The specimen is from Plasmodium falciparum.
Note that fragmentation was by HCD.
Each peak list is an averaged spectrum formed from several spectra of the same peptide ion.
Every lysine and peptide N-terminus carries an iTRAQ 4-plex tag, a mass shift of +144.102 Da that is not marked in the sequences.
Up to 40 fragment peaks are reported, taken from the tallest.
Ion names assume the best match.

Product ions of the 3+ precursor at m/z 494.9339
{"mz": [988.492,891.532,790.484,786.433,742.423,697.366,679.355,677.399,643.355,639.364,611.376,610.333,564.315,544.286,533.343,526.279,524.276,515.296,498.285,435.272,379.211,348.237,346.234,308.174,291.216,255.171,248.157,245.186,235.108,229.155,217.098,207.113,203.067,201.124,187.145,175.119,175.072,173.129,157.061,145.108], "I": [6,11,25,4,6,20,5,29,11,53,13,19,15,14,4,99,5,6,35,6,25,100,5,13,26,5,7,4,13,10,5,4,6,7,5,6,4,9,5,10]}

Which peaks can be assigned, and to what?
145.108 -> whole tag; 175.072 -> int(SD-CO); 203.067 -> int(SD); 207.113 -> int(FS-CO); 217.098 -> int(FS-H2O); 235.108 -> int(FS); 248.157 -> y3++; 291.216 -> y1+; 308.174 -> b1+; 348.237 -> y2+; 379.211 -> b2+; 498.285 -> a3+; 526.279 -> b3+; 544.286 -> y8-NH3++; 610.333 -> y4+; 611.376 -> a4+; 639.364 -> b4+; 679.355 -> y5-H2O+; 697.366 -> y5+; 786.433 -> b5+; 988.492 -> b7+

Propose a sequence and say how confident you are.
YAFLFSDFGK
Confidence in the match: very strong

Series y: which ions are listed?
y1, y2, y3, y4 and y5.

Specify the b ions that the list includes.
b1, b2, b3, b4, b5 and b7.